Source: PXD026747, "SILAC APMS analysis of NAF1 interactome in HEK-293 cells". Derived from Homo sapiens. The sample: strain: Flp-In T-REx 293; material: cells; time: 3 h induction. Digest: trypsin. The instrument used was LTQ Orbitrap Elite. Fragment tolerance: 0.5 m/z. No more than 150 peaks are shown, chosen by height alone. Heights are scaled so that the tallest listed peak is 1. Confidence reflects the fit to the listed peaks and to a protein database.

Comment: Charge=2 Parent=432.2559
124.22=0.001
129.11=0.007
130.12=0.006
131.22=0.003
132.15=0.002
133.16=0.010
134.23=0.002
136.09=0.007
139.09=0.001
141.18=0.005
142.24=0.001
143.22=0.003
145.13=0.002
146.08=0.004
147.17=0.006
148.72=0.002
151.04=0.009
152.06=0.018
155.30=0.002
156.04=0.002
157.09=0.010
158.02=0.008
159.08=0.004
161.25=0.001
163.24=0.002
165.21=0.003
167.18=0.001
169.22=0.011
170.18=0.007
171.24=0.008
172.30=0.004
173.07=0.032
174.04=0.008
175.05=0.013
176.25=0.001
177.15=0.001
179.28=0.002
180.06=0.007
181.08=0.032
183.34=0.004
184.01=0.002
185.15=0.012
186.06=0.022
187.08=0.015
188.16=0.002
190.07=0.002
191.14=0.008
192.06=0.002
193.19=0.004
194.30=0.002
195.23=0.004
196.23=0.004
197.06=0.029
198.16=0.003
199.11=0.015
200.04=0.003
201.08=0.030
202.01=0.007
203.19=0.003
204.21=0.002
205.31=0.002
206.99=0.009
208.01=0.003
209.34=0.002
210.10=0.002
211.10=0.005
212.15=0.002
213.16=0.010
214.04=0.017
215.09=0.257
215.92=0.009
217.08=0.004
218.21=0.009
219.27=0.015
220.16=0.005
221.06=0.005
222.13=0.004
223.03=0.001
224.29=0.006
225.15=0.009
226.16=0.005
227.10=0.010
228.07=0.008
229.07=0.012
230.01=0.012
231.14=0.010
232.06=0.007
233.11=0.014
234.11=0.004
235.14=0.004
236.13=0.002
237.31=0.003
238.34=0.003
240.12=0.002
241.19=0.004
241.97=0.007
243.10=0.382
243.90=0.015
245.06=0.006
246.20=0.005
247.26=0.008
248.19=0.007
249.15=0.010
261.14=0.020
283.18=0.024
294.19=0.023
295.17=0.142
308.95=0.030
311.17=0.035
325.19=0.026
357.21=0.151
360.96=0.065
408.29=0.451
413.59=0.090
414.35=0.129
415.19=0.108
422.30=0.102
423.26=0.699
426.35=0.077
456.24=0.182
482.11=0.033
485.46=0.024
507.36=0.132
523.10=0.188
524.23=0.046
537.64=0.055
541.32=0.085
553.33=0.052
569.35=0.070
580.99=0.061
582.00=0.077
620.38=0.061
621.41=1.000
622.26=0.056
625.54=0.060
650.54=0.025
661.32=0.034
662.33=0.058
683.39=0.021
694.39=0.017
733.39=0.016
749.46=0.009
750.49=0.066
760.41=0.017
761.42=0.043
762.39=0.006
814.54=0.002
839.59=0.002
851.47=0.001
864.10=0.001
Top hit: LENVLNR[Label:13C(6)], 99%
Molecular formula: C30[13C]6H64N12O12 | Monoisotopic mass: 862.4968 Da | Precursor error: +0.5 ppm | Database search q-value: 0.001 | Species: Homo sapiens
Interpreted peaks:
y1: 181.08
a2: 215.09
b2: 243.10
y2: 295.17
b3: 357.21
y3: 408.29
p-H2O 2+: 423.26
b4: 456.24
y4: 507.36
a5: 541.32
b5: 569.35
y5: 621.41
y5 iso1: 622.26
b6: 683.39
y6: 750.49